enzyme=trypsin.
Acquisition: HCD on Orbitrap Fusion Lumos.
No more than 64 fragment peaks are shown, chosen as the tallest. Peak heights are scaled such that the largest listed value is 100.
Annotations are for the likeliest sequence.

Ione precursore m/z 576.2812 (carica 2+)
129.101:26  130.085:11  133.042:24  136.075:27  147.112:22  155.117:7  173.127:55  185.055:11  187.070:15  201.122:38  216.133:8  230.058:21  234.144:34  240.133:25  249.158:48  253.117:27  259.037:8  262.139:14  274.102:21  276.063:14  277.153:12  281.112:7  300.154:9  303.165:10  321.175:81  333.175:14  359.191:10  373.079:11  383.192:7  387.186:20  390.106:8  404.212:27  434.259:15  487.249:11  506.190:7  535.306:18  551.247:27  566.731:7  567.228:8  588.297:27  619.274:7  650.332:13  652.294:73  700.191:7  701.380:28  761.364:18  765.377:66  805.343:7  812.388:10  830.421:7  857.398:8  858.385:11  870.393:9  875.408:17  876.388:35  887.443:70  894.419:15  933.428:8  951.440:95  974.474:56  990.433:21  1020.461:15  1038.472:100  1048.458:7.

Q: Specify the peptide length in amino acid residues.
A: Peptide length = 11 residues.

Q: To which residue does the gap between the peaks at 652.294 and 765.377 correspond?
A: The residue mass of leucine or isoleucine (L/I) is 113.084, which matches the gap of 113.083.

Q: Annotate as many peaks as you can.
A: 147.112 y1, 262.139 y2, 333.175 y3, 404.212 y4, 551.247 y5, 652.294 y6, 765.377 y7, 383.192 y7++, 894.419 y8, 951.440 y9, 1038.472 y10, 201.122 b2, 387.186 b4, 129.101 y1-H2O, 130.085 y1-NH3, 487.249 y5-CH4SO, 588.297 y6-CH4SO, 701.380 y7-CH4SO, 830.421 y8-CH4SO, 887.443 y9-CH4SO, 933.428 y9-H2O, 974.474 y10-CH4SO, 1020.461 y10-H2O, 240.133 b3-H2O, 173.127 a2, 359.191 a4, 187.070 int(GE), 274.102 int(SGE), 300.154 int(GEL)

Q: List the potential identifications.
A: LSGELTM[Oxidation]AADK (99%)

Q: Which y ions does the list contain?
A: y1, y2, y3, y4, y5, y6, y7, y8, y9 and y10.

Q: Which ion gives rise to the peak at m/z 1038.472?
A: m/z 1038.472 = y10; the last 10 residues (SGELTMAADK), charge 1+.